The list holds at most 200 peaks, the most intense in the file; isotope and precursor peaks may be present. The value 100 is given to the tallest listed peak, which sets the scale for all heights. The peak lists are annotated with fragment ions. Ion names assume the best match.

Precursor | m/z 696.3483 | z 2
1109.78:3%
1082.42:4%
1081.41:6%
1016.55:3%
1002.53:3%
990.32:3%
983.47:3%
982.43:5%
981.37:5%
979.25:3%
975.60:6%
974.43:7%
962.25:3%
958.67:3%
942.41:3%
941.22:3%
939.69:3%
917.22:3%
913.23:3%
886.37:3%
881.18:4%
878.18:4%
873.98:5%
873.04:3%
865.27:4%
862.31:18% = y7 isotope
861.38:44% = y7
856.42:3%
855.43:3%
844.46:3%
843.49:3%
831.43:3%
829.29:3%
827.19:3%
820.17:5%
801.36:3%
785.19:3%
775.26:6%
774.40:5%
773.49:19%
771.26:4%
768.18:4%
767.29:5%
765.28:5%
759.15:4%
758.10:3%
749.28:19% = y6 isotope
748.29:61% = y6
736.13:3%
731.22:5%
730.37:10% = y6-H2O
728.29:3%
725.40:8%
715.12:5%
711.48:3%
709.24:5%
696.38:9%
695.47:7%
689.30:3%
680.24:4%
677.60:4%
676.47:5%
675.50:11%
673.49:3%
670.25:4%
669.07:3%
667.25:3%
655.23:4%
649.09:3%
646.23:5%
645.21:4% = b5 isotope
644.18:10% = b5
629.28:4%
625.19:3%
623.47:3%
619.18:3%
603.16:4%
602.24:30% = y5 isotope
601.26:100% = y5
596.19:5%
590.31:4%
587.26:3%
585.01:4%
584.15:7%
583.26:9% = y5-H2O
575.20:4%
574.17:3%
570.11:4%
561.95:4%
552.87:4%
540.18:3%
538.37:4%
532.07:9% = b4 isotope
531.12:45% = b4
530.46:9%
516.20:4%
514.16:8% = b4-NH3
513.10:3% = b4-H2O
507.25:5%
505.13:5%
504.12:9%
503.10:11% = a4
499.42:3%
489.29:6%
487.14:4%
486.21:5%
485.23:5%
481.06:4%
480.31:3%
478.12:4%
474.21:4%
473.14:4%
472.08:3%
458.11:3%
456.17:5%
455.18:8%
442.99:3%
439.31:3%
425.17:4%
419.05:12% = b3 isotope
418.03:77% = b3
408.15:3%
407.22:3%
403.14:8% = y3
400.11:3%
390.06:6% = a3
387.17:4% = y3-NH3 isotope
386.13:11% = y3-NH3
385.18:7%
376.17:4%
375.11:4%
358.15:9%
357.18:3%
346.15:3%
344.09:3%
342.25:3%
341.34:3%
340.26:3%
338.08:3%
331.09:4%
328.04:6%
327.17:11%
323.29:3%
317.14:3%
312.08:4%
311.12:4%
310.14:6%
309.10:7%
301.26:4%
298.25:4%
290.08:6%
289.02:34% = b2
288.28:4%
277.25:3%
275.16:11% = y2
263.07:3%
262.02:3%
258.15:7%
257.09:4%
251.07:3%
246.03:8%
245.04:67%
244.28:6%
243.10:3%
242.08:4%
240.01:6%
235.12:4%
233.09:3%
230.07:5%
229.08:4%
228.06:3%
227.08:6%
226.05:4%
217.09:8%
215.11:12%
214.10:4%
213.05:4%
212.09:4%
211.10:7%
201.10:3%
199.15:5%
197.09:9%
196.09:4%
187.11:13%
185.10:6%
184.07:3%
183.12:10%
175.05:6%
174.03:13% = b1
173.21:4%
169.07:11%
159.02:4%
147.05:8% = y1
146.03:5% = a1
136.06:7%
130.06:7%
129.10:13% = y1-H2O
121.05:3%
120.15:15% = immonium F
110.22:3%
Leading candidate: [+42.0106]-MDEILFPTQQK [firm]
Modified residues: acetylation on the N-terminus
Chemical formula: C62H98N14O20S
Error: +1.3 ppm
Source protein: Transcription initiation factor TFIID subunit 11 (Taf11, P49906)
Measured neutral mass: 1390.682 Da
Order taken from the database: P7-T8

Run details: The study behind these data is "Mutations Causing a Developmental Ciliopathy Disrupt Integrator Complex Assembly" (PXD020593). The study's record names Drosophila melanogaster and Homo sapiens. The sample: strain: S2. The enzyme used for digestion was trypsin. Source instrument: Orbitrap Fusion. The fragment scans are low resolution (about ±0.5 m/z).